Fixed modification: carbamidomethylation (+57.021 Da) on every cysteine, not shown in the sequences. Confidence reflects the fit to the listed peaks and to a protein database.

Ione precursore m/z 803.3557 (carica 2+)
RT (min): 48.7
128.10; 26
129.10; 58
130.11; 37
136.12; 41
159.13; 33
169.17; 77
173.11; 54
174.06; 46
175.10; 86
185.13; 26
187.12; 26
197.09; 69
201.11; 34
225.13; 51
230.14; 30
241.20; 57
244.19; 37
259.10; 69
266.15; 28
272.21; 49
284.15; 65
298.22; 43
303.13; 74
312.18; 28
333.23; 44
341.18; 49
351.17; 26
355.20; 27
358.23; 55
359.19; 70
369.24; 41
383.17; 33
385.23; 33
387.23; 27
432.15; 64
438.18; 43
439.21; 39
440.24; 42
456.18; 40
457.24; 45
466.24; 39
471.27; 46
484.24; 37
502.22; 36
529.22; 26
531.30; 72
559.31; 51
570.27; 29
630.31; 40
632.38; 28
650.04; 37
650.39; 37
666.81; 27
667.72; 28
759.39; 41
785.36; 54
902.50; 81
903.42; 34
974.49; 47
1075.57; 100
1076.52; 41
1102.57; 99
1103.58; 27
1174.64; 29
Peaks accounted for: 175.10: y1 +R, 272.21: y2 +P, 359.19: y3 +S, 559.31: y5 +AE, 630.31: y6 +A, 759.39: y7 +E, 974.49: y9 +SQ, 1075.57: y10 +T, 1174.64: y11 +V, 303.13: b2 +(ac)-ME, 432.15: b3 +E, 531.30: b4 +V, 632.38: b5 +T, 529.22: y10-H2O++, 1076.52: y10 M+1
Top candidate: (ac)-MEEVTSQEAAESPR (confident)
Matched intensity: 28%; Backbone bonds with an ion: 10 of 13; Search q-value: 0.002; Measured neutral mass: 1604.697 Da

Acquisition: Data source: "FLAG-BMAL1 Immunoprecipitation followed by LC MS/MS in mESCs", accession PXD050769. Material from Mus musculus was analysed. The sample: strain: embryonic stem cells; material: nuclear extract; genotype: FLAG-BMAL1 expressing; treatment: anti-FLAG immunoprecipitation; extract: anti-FLAG pull-down, on-bead tryptic digest. For digestion, trypsin was used. The instrument in this experiment was LTQ Orbitrap; ions were fragmented by HCD. MS2 resolution: low (0.5 m/z tolerance).